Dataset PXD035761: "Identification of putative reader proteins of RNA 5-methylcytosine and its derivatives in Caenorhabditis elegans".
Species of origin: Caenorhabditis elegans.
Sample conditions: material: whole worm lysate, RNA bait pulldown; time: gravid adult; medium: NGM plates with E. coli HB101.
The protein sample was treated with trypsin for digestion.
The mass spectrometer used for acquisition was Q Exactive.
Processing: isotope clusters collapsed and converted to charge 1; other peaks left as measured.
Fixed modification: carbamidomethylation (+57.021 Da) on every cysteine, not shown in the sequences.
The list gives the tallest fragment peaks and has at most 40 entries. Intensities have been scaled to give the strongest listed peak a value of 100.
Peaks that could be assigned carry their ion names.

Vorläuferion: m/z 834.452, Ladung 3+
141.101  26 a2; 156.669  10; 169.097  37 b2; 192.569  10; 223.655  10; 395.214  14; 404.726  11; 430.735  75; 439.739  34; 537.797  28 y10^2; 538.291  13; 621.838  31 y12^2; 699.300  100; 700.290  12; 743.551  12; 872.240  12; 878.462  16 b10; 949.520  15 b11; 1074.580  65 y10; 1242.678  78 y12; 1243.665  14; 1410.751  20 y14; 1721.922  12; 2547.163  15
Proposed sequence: PAPAQLAASAAAAPAPAPAFDEAALLK - 60%; else something unlisted - 40%
Measured neutral mass: 2500.334 Da